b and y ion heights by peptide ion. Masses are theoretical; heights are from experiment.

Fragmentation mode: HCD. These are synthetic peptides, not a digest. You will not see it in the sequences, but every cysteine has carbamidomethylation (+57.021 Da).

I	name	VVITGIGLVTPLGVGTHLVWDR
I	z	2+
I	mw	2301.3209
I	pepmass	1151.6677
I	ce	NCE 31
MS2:
- 175.119 12 (y1)
- 199.144 17 (b2)
- 290.146 5 (y2)
- 312.228 8 (b3)
- 413.276 5 (b4)
- 470.297 31 (b5)
- 476.225 17 (y3)
- 575.294 11 (y4)
- 583.381 11 (b6)
- 640.403 29 (b7)
- 675.370 10 (y12++)
- 688.378 7 (y5)
- 725.894 6 (y13++)
- 753.487 19 (b8)
- 775.428 3 (y14++)
- 825.437 7 (y6)
- 831.970 1 (y15++)
- 852.555 8 (b9)
- 860.481 7 (y16++)
- 917.023 2 (y17++)
- 926.484 3 (y7)
- 945.533 3 (y18++)
- 953.603 4 (b10)
- 983.506 22 (y8)
- 996.057 7 (y19++)
- 1052.599 3 (y20++)
- 1082.574 6 (y9)
- 1139.596 17 (y10)
- 1252.680 5 (y11)
- 1349.732 100 (y12)
- 1450.780 73 (y13)
- 1549.849 42 (y14)
- 1614.958 2 (b17)
- 1662.933 11 (y15)
- 1719.954 41 (y16)
- 1728.042 3 (b18)
- 1827.110 2 (b19)
- 1833.038 4 (y17)
- 1890.060 7 (y18)
- 1991.107 5 (y19)

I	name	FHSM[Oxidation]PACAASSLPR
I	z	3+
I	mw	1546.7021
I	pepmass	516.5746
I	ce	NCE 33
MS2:
- 175.119 7 (y1)
- 260.105 12 (b4++)
- 272.172 19 (y2)
- 280.164 2 (y5++)
- 285.135 12 (b2)
- 308.631 14 (b5++)
- 315.682 1 (y6++)
- 344.150 22 (b6++)
- 372.167 7 (b3)
- 385.256 12 (y3)
- 424.165 15 (b7++)
- 431.216 2 (y8++)
- 459.683 10 (b8++)
- 472.288 38 (y4)
- 495.202 2 (b9++)
- 515.261 2 (y10++)
- 519.202 76 (b4)
- 538.718 1 (b10++)
- 559.320 100 (y5)
- 616.255 2 (b5)
- 630.357 62 (y6)
- 687.292 24 (b6)
- 687.302 24 (b13++)
- 701.394 44 (y7)
- 847.323 11 (b7)
- 861.425 45 (y8)
- 918.360 10 (b8)
- 932.462 1 (y9)
- 989.397 2 (b9)
- 1029.515 1 (y10)

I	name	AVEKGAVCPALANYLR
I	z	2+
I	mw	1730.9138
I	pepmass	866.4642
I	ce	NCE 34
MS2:
- 171.113 34 (b2)
- 175.119 23 (y1)
- 288.203 4 (y2)
- 300.155 8 (b3)
- 451.266 5 (y3)
- 485.272 18 (b5)
- 556.309 16 (b6)
- 565.309 6 (y4)
- 636.346 13 (y5)
- 655.377 7 (b7)
- 716.890 24 (y13++)
- 749.430 9 (y6)
- 781.411 3 (y14++)
- 815.408 5 (b8)
- 820.468 3 (y7)
- 917.520 100 (y8)
- 1077.551 86 (y9)
- 1176.619 44 (y10)
- 1247.656 26 (y11)
- 1304.678 93 (y12)
- 1432.773 10 (y13)
- 1561.816 7 (y14)

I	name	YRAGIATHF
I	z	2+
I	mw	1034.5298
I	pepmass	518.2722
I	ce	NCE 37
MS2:
- 166.086 17 (y1)
- 303.145 95 (y2)
- 316.679 1 (b6++)
- 320.172 12 (b2)
- 323.171 3 (y6++)
- 358.690 1 (y7++)
- 367.203 6 (b7++)
- 391.209 3 (b3)
- 435.733 16 (b8++)
- 436.741 1 (y8++)
- 448.230 7 (b4)
- 475.230 4 (y4)
- 561.314 20 (b5)
- 632.352 45 (b6)
- 645.336 2 (y6)
- 733.399 100 (b7)
- 870.458 4 (b8)

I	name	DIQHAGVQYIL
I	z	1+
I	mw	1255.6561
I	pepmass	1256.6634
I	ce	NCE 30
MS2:
- 357.177 16 (b3)
- 494.236 81 (b4)
- 565.273 100 (b5)
- 622.294 82 (b6)
- 721.363 96 (b7)
- 849.421 79 (b8)
- 900.494 32 (y8)
- 1012.485 79 (b9)
- 1125.569 48 (b10)

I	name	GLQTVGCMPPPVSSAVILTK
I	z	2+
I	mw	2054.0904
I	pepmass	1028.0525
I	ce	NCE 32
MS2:
- 171.113 5 (b2)
- 299.171 6 (b3)
- 361.245 4 (y3)
- 400.219 7 (b4)
- 474.329 6 (y4)
- 604.866 5 (y12++)
- 818.498 6 (y8)
- 1014.619 7 (y10)
- 1111.672 17 (y11)
- 1208.725 100 (y12)
- 1339.765 7 (y13)
- 1499.796 5 (y14)
- 1556.818 13 (y15)

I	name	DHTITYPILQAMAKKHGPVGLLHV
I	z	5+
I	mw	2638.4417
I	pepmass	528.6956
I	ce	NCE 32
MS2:
- 118.086 7 (y1)
- 253.093 46 (b2)
- 255.145 46 (y2)
- 284.640 5 (b5++)
- 354.141 30 (b3)
- 367.732 6 (y7++)
- 368.229 9 (y3)
- 396.242 4 (y8++)
- 414.698 3 (b7++)
- 419.259 2 (y12+++)
- 462.939 2 (y13+++)
- 464.772 17 (y9++)
- 467.225 23 (b4)
- 486.618 5 (y14+++)
- 528.819 18 (y10++)
- 529.305 33 (y15+++)
- 538.335 13 (y5)
- 566.999 61 (y16+++)
- 568.273 76 (b5)
- 592.867 7 (y11++)
- 604.694 35 (y17+++)
- 628.385 15 (y12++)
- 637.045 100 (y18+++)
- 691.399 5 (y19+++)
- 693.906 17 (y13++)
- 729.424 40 (y14++)
- 731.336 21 (b6)
- 734.456 8 (y7)
- 791.477 20 (y8)
- 793.453 22 (y15++)
- 849.995 36 (y16++)
- 906.537 5 (y17++)
- 928.536 9 (y9)
- 1056.631 3 (y10)

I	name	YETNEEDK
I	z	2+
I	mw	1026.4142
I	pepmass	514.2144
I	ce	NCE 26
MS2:
- 147.113 5 (y1)
- 262.140 6 (y2)
- 293.113 45 (b2)
- 368.161 1 (y6++)
- 391.182 3 (y3)
- 394.161 4 (b3)
- 432.683 1 (y7++)
- 520.225 3 (y4)
- 634.268 10 (y5)
- 735.316 100 (y6)
- 766.289 1 (b6)
- 864.358 23 (y7)
- 881.316 1 (b7)

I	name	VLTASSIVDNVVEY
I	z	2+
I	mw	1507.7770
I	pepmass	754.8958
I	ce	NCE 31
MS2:
- 182.081 100 (y1)
- 213.160 25 (b2)
- 311.124 27 (y2)
- 314.207 13 (b3)
- 385.245 6 (b4)
- 410.192 10 (y3)
- 472.277 5 (b5)
- 559.309 11 (b6)
- 672.393 12 (b7)
- 771.461 11 (b8)
- 886.488 11 (b9)
- 1000.531 22 (b10)
- 1099.599 28 (b11)